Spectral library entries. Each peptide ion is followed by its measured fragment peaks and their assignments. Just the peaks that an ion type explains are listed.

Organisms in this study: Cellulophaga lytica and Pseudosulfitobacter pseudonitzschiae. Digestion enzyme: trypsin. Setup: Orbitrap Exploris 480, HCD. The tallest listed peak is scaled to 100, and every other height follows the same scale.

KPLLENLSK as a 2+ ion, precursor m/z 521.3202
101.108	9	a1+
129.102	50	y1-H2O+
130.086	18	y1-NH3+
147.113	29	y1+
216.136	4	y2-H2O+
234.146	14	y2+
457.272	34	y8++
461.271	5	y4+
512.315	14	p-H2O++
512.812	34	p-NH3++
590.316	13	y5+
695.417	7	b6+
703.401	28	y6+
808.499	11	b7+
816.491	31	y7+
895.528	12	b8+
913.537	100	y8+
Conf.: 0.99

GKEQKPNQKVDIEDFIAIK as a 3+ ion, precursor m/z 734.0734
120.081	13	immonium F
129.102	100	y1-H2O+
130.086	15	y1-NH3+
147.113	38	y1+
169.097	7	b2-NH3+
186.124	38	b2+
215.140	6	internal-IE-CO
243.134	10	internal-IE
260.197	21	y2+
297.156	14	b3-H2O+
315.166	16	b3+
331.234	24	y3+
340.160	6	internal-PNQ
426.200	8	b4-NH3+
443.224	12	b4+
444.321	6	y4+
468.257	9	internal-QKPN
511.277	12	b9-NH3++
519.788	41	b9++
560.321	17	b10-H2O++
560.814	14	b10-NH3++
567.322	6	internal-PNQKV
569.324	41	b10++
571.320	29	b5+
591.390	14	y5+
626.836	25	b11++
645.874	9	y11++
672.368	7	y17+++
683.380	17	b12++
706.419	11	y6+
715.061	6	y18+++
728.066	14	p-H2O+++
728.397	32	p-NH3+++
747.907	10	b13++
782.412	6	b7+
783.416	6	b7+ isotope
805.414	22	b14++
815.448	57	y14++
835.459	28	y7+
870.436	10	b15-NH3++
878.950	46	b15++
910.477	15	b8+
934.516	7	y16-H2O++
935.012	15	y16-NH3++
935.498	35	b16++
943.532	13	y16++
962.497	9	b17-NH3++
971.008	45	b17++
999.045	11	y17-H2O++
999.533	9	y17-NH3++
1008.047	43	y17++
1027.549	13	b18++
1063.568	65	y9+
1162.637	43	y10+
1290.733	7	y11+
Conf.: 0.99

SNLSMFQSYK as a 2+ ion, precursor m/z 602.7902
101.071	5	immonium Q
104.053	8	immonium M
120.081	18	immonium F
129.102	25	y1-H2O+
130.087	6	y1-NH3+
136.076	13	immonium Y
147.113	15	y1+
173.129	6	internal-LS-CO
174.087	9	a2+
183.113	5	internal-LS-H2O
184.073	2	b2-H2O+
185.056	13	b2-NH3+
200.140	15	internal-NL-CO
201.123	6	internal-LS
202.082	100	b2+
228.135	8	internal-NL
287.171	3	a3+
298.140	5	b3-NH3+
310.176	8	y2+
315.166	11	b3+
345.155	3	internal-FQS-H2O
363.167	2	internal-FQS
384.186	6	b4-H2O+
385.172	11	b4-NH3+
397.209	23	y3+
402.201	5	b4+
407.175	3	internal-MFQ
494.204	3	internal-SMFQ
525.269	13	y4+
672.336	38	y5+
803.376	45	y6+
872.402	4	y7-H2O+
873.381	3	y7-NH3+
890.409	100	y7+
895.406	3	b8+
985.487	3	y8-H2O+
1003.493	39	y8+
Conf.: 0.99

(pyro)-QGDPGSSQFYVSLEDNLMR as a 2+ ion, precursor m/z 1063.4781
136.077	4	immonium Y
175.119	8	y1+
216.098	5	internal-SQ
224.104	3	internal-PGS-H2O
242.113	6	internal-PGS
306.159	6	y2+
363.167	3	internal-SQF
381.142	15	b4+
410.165	7	a5+
419.240	4	y3+
438.163	24	b5+
457.205	12	internal-PGSSQ
497.202	6	a6+
507.181	11	b6-H2O+
525.194	27	b6+
533.287	16	y4+
594.217	8	b7-H2O+
604.271	10	internal-PGSSQF
648.313	17	y5+
740.282	4	b8+
777.358	25	y6+
869.342	7	b9-H2O+
887.354	38	b9+
912.924	4	y16-H2O++
913.429	8	y16-NH3++
921.939	31	y16++
960.449	4	y8-NH3+
977.473	100	y8+
1058.528	3	y9-H2O+
1076.540	47	y9+
1239.607	50	y10+
1386.671	31	y11+
1514.728	12	y12+
1601.759	17	y13+
Conf.: 0.99

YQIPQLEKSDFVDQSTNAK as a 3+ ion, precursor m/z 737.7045
101.071	2	immonium Q
120.081	7	immonium F
129.102	8	y1-H2O+
130.086	1	y1-NH3+
136.076	41	immonium Y
147.113	4	y1+
198.124	3	internal-PQ-CO
214.155	2	internal-QI-CO
218.150	3	y2+
219.150	1	internal-FV-CO
226.119	14	internal-PQ
242.150	2	internal-QI
247.143	1	internal-FV
264.134	4	a2+
275.103	12	b2-NH3+
292.129	100	b2+
315.169	1	y3-NH3+
332.196	3	y3+
339.202	8	internal-QIP
388.188	1	b3-NH3+
405.214	9	b3+
433.241	4	y4+
468.246	9	internal-PQLE
490.231	2	internal-FVDQ
520.274	7	y5+
596.344	4	internal-PQLEK
602.968	6	y16+++
603.302	7	y16+++ isotope
630.322	2	b5+
631.306	3	y6-NH3+
648.333	10	y6+
670.332	3	y12++
683.369	2	internal-PQLEKS
734.850	2	y13++
763.359	16	y7+
791.393	5	y14++
846.910	5	y15-NH3++
855.423	5	y15++
862.429	6	y8+
894.945	5	y16-H2O++
895.441	9	y16-NH3++
903.950	77	y16++
951.490	1	y17-H2O++
951.992	2	y17-H2O++ isotope
960.492	20	y17++
1009.496	6	y9+
1016.010	2	y18-NH3++
1016.509	3	y18-NH3++ isotope
1124.522	5	y10+
1211.555	12	y11+
1339.646	6	y12+
1468.702	4	y13+
1581.781	3	y14+
Conf.: 0.99

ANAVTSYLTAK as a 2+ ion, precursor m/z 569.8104
129.102	2	y1-H2O+
136.076	2	immonium Y
143.118	6	internal-AV-CO
147.113	3	y1+
158.092	6	a2+
169.061	12	b2-NH3+
171.113	2	internal-AV
186.087	61	b2+
201.124	1	y2-NH3+
218.150	4	y2+
229.130	1	a3+
239.113	3	b3-H2O+
240.098	4	b3-NH3+
251.102	1	internal-SY
257.125	52	b3+
272.161	1	internal-AVT
277.155	1	internal-YL
285.155	4	internal-NAV
319.198	15	y3+
328.199	5	a4+
334.141	4	internal-TSY-H2O
339.167	3	b4-NH3+
352.148	4	internal-TSY
356.192	4	b4+
364.186	2	internal-SYL
414.273	1	y4-H2O+
432.283	6	y4+
457.240	1	b5+
465.237	4	internal-TSYL
468.260	2	y9-H2O++
595.345	9	y5+
682.377	21	y6+
765.419	5	y7-H2O+
783.425	100	y7+
864.489	2	y8-H2O+
882.495	39	y8+
935.517	2	y9-H2O+
953.531	29	y9+
1067.582	1	y10+
Conf.: 0.99